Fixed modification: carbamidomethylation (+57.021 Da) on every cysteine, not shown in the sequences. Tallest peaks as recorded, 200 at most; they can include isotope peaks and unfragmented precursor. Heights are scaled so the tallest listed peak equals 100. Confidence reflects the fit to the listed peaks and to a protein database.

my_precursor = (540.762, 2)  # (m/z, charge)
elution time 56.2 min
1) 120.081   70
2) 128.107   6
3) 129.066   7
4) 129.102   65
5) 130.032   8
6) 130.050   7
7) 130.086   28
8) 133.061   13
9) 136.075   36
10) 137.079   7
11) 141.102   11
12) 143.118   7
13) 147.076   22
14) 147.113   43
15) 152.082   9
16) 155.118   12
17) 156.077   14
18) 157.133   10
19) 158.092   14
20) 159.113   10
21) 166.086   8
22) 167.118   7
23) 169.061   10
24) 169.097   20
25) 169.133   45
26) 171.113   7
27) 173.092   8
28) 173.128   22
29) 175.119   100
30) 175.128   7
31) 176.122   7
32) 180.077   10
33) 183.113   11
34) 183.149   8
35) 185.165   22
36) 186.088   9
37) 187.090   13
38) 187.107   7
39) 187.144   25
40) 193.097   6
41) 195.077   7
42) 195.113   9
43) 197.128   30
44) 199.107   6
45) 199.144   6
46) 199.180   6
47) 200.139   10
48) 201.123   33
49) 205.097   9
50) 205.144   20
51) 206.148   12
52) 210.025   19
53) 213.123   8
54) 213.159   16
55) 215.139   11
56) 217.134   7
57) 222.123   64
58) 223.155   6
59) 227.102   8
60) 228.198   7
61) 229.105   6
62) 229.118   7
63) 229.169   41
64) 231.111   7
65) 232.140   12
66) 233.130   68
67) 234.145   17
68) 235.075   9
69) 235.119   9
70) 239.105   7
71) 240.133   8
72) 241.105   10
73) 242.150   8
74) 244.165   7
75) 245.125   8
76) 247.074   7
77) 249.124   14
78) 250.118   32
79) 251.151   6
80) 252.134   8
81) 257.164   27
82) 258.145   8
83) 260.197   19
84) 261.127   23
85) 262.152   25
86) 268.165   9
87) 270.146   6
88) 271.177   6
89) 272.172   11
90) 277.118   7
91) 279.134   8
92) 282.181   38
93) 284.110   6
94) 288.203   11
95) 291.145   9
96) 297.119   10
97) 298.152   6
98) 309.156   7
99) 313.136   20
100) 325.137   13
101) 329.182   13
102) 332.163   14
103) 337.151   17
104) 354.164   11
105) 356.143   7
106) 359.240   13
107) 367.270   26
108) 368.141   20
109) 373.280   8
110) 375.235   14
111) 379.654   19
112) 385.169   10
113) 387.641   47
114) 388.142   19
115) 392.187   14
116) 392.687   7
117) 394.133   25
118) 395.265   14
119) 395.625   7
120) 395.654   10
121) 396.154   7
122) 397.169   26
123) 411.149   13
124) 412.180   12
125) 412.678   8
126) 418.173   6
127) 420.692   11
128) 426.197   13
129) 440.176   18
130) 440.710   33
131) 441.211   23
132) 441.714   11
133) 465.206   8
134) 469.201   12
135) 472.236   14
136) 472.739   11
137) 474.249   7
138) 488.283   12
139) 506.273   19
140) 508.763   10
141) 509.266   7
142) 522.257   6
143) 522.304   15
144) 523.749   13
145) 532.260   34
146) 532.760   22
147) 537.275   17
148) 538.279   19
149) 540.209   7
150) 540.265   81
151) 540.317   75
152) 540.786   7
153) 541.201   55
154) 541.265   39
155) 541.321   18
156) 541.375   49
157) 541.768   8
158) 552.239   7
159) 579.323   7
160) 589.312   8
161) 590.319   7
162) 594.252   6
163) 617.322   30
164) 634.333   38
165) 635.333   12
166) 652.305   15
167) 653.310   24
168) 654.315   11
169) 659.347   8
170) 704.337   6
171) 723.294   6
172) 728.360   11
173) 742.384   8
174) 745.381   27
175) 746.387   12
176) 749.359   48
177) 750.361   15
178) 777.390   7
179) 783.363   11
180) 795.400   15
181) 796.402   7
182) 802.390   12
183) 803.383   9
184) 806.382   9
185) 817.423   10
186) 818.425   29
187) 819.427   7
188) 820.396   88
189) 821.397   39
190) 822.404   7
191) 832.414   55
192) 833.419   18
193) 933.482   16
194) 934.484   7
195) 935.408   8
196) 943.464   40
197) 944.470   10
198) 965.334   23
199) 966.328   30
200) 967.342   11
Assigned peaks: 158.092 y1-NH3; 175.119 y1; 176.122 y1 isotope; 197.128 b2-CH4SO; 233.130 a2; 245.125 y2-NH3; 261.127 b2; 262.152 y2; 268.165 b3-CH4SO; 309.156 y5-NH3++; 332.163 b3; 375.235 y3; 506.273 y4; 508.763 prec-CH4SO++; 509.266 prec-CH4SO++ isotope; 634.333 y5; 635.333 y5 isotope; 749.359 y6; 750.361 y6 isotope; 802.390 y7-H2O; 820.396 y7; 821.397 y7 isotope; 822.404 y7 2nd isotope; 933.482 y8; 934.484 y8 isotope
Candidate peptides: {"M(+15.99)LADQMISR": 0.99}
Chemical formula: C43H77N13O15S2
Calculated monoisotopic mass: 1079.5104 Da
Intensity explained: 18%
Bond coverage: 8 of 8
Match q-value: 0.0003
Neutral mass: 1079.509 Da
Cleavage: one end was not made by the enzyme

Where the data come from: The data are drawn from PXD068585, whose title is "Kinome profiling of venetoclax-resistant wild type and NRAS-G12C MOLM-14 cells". Organism: Homo sapiens. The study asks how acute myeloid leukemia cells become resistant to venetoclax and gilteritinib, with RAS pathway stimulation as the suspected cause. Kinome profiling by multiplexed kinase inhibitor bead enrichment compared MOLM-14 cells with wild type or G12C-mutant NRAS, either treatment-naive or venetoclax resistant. Conditions of this sample: strain: MOLM-14; material: cells; genotype: NRAS G12C; extract: multiplexed kinase inhibitor bead enrichment. Proteins were digested with trypsin. The spectra come from Q Exactive HF, and fragmentation was by HCD.